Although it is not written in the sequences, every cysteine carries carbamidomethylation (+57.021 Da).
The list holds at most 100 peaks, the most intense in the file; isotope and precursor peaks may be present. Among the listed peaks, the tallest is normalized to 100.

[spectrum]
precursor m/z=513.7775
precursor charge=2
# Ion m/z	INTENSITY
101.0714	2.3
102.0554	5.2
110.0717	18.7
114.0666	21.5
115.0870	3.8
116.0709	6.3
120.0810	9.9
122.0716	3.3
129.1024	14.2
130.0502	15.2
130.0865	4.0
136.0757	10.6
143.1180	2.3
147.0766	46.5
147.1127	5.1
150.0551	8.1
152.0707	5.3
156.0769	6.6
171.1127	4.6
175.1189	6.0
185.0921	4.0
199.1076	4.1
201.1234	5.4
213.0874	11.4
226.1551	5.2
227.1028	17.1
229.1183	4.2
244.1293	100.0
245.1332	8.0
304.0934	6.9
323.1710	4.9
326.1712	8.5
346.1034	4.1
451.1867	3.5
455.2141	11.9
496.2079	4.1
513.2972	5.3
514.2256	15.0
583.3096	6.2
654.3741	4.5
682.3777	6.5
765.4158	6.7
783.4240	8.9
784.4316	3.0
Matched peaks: 147.0766 y1 +Q, 244.1293 y2 +P, 226.1551 b2 +KP, 583.3096 b5 +DLE, 682.3777 b6 +V, 783.4240 b7 +T, 130.0502 y1-NH3, 227.1028 y2-NH3, 323.1710 b3-H2O, 765.4158 b7-H2O, 171.1127 internal TP-CO, 185.0921 internal PD-CO, 199.1076 internal TP, 201.1234 internal VT, 213.0874 internal PD, 229.1183 internal DL, 326.1712 internal PDL, 455.2141 internal PDLE, 101.0714 imm(Q), 102.0554 imm(E), 245.1332 y2 isotope, 784.4316 b7 isotope
First choice: KPDLEVTPQ
ID confidence: 99%
Could also be: none found
Calculated monoisotopic mass: 1025.5393 Da
Precursor mass error: +1.1 ppm
Intensity explained: 63%
Bonds covered: 5 of 8
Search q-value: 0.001
Protein match: Polymeric immunoglobulin receptor (Pigr, P15083)
Position in protein: 462-470

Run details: Sample: Rattus norvegicus. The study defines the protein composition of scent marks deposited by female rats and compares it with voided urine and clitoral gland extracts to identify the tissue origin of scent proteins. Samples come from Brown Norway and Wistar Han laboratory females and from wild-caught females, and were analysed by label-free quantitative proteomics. Scent marks, urine or clitoral gland extracts diluted in 25 mM ammonium bicarbonate, in-solution trypsin digestion; nanoLC C18 (50 cm) 3-40% acetonitrile gradient, Q Exactive or Q Exactive HF, DDA top-10 HCD, label-free quantification. The sample: method: nanoLC-MS/MS, data-dependent acquisition, label-free. Cleavage enzyme: trypsin.